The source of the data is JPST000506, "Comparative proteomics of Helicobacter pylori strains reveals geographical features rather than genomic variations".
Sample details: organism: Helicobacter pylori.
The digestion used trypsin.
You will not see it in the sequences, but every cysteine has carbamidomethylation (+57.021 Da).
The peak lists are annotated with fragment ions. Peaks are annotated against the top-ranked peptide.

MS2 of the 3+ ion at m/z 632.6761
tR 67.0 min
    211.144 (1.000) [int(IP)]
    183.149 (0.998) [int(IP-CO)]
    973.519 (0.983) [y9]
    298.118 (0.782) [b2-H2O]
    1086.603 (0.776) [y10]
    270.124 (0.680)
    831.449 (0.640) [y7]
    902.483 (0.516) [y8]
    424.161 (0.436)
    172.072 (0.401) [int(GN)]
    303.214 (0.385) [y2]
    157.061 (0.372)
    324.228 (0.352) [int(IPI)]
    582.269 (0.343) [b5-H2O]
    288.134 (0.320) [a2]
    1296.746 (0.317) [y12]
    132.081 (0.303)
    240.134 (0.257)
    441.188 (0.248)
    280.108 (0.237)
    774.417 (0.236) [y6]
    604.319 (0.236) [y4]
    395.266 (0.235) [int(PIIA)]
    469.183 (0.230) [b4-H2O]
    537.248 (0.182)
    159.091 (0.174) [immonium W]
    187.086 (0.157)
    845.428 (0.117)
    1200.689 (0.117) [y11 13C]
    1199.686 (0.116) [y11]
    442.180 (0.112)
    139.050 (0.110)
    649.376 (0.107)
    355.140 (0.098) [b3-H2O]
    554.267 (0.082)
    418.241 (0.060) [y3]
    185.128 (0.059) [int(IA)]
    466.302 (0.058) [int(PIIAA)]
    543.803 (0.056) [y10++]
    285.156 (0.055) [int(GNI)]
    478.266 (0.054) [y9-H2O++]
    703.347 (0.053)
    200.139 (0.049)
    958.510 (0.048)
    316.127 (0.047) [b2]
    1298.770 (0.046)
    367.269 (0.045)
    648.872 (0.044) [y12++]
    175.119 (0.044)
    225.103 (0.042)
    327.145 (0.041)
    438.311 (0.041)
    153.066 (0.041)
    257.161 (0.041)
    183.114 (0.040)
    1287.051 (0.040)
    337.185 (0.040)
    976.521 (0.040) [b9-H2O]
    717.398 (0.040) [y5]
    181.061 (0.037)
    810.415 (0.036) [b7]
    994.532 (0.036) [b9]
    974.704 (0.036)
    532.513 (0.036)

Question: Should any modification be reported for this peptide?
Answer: No, there is none to report.

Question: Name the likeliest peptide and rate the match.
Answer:
1) EWGNIPIIAAGGIWDRK	secure

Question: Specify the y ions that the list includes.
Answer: y2, y3, y4, y5, y6, y7, y8, y9, y10, y11 and y12.

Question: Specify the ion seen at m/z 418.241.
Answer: m/z 418.241 is identified as y3, representing the last 3 residues (DRK), charge 1+.

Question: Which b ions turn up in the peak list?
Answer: b2, b7 and b9.